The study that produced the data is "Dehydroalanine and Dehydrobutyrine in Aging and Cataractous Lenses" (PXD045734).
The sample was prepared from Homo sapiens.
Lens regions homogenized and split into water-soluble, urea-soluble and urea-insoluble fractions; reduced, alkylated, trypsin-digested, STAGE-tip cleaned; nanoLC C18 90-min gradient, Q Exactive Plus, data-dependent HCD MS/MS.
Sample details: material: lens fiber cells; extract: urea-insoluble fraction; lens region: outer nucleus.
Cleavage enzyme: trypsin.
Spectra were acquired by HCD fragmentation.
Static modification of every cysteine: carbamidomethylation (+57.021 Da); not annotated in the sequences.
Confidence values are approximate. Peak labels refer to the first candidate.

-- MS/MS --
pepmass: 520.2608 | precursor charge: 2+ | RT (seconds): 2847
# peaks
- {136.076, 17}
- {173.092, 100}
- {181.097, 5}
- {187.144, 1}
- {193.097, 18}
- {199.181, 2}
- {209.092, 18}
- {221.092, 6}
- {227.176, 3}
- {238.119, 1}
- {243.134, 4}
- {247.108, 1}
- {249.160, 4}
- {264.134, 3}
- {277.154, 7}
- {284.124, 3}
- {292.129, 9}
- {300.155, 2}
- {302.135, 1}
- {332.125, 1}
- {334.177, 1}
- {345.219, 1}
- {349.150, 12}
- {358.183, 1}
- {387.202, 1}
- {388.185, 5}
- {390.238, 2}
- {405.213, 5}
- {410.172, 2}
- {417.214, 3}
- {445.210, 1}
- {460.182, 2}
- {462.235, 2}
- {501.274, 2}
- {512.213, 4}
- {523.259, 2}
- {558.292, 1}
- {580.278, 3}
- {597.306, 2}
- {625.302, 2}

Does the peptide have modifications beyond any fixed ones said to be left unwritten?
No.

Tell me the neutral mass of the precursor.
That works out to 1038.507 Da: (m/z − 1.00728) × 2.

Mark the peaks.
y(2) = 173.092; a(2) = 193.097; Imm-Y = 136.076; b(3) = 349.150; internal-YQ = 292.129; internal-YL = 277.154; b(2) = 221.092; internal-QYL = 405.213; b(4) = 512.213; internal-YL-CO = 249.160; internal-LE = 243.134; y(3)-H2O = 284.124; internal-LL = 227.176; internal-YQ-CO = 264.134; internal-YLL = 390.238; b(5) = 625.302; a(5) = 597.306; internal-LL-CO = 199.181; b(3)-NH3 = 332.125; y(3) = 302.135

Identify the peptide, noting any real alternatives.
GYQYLLEPG (confident)